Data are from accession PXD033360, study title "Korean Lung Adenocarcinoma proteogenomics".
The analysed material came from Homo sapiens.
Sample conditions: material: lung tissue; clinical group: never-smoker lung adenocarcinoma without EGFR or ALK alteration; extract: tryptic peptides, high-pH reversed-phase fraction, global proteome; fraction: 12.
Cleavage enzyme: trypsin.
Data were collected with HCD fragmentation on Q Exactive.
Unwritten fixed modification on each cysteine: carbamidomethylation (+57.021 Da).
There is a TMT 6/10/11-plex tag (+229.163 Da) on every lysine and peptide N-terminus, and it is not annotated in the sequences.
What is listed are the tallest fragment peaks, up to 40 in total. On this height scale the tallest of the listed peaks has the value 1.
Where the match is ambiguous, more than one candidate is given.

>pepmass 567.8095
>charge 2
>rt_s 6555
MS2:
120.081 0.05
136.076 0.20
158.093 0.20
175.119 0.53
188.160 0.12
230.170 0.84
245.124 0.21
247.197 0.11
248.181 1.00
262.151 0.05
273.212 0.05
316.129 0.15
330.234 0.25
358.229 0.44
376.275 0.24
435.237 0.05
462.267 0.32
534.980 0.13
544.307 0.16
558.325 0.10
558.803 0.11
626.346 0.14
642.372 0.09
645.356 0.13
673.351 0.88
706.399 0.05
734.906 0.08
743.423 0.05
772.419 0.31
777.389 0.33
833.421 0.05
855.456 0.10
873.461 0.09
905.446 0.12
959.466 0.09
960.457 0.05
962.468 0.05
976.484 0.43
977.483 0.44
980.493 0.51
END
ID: QWEVTSR - 99%
Formula: C47[13C]4H80N13[15N]O15 | Monoisotopic mass: 1133.6032 Da | Bonds covered: 6 of 6 | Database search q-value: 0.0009 | Order not fixed by the main ion series: none
Labelled peaks:
158.093: y1-NH3
175.119: y1
230.170: intact tag
245.124: y2-NH3
262.151: y2
316.129: int WE
330.234: a1
358.229: b1
462.267: y4
544.307: b2
558.803: prec-H2O++
645.356: a3
673.351: b3
772.419: b4
777.389: y6
855.456: b5-H2O
873.461: b5